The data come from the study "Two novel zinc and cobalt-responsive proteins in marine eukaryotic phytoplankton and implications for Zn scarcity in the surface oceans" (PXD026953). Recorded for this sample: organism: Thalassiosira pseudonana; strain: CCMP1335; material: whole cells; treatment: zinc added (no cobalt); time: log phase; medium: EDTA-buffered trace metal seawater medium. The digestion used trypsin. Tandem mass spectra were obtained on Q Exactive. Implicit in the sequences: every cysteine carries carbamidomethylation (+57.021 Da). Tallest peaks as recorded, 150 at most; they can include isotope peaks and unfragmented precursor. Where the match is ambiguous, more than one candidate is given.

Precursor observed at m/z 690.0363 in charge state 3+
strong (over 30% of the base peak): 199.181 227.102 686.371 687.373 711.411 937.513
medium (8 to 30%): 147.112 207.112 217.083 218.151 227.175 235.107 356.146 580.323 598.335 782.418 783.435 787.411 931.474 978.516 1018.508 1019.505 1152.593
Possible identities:
* IFLHSLPELSGSTPEEIAK | confident
Mods: none | Elemental formula: C94H150N22O30 | Monoisotopic mass: 2067.0888 Da | Backbone bonds with an ion: 9 of 18 | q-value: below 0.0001 | Protein match: Acetyl-coa carboxylase (ACC, B5YMF5) | Position in protein: 1267-1285 | Precursor neutral mass: 2067.087 Da | Stretches of unproven order: I1-S5, P7-E8, G11-S12, P14-I17
What each peak is: 147.112 [y1], 218.151 [y2], 686.371 [y6], 787.411 [y7], 931.474 [y9], 1018.508 [y10], 598.335 [b5], 711.411 [b6], 937.513 [b8], 580.323 [b5-H2O], 227.102 [int(PE)], 356.146 [int(PEE)], 687.373 [y6 13C], 1019.505 [y10 13C]